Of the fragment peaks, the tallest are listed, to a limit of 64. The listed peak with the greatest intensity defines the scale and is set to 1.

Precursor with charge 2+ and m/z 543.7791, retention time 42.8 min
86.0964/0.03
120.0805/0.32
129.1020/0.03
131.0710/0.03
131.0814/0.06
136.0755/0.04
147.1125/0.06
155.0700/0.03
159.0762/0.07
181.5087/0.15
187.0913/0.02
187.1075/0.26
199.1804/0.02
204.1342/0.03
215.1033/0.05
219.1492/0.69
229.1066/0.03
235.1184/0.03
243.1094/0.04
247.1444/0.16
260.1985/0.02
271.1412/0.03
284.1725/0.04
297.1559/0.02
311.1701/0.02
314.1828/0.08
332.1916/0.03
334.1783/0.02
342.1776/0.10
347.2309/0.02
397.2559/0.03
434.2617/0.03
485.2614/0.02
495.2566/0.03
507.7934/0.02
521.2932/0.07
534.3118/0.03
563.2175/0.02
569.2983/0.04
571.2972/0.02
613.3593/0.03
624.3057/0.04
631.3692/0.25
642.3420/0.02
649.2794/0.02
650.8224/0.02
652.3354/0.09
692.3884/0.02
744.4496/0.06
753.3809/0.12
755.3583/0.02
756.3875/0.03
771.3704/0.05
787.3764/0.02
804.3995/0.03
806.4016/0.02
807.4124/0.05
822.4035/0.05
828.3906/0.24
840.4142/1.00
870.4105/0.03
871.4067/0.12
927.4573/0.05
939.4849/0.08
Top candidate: FVSTMSSSIK
How sure: 0.99
Formula: C47H79N11O16S
Monoisotopic mass: 1085.5427 Da
Precursor mass error: +0.9 ppm
Matched intensity: 58%
From protein: Core histone macro-H2A.1 (MACROH2A1, O75367)
Position in protein: 335-344
Organism: Homo sapiens
Observed mass: 1085.544 Da
Annotated peaks:
147.1125 y1
260.1985 y2
347.2309 y3
434.2617 y4
521.2932 y5
652.3354 y6
753.3809 y7
840.4142 y8
939.4849 y9
247.1444 b2
334.1783 b3
129.1020 y1-H2O
822.4035 y8-H2O
219.1492 a2
187.1075 internal VS
86.0964 immonium L/I
120.0805 immonium F

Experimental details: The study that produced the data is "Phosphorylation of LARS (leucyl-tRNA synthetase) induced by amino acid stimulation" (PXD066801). Sample: Homo sapiens. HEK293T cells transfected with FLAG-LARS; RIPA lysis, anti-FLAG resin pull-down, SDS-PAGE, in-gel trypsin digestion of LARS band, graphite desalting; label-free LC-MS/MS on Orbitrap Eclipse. Conditions of this sample: strain: HEK293T; material: cells; genotype: overexpression of FLAG-tagged LARS; extract: anti-FLAG affinity purification, in-gel digest of LARS band. The sample was digested using trypsin. Mass spectrometer: Orbitrap Eclipse.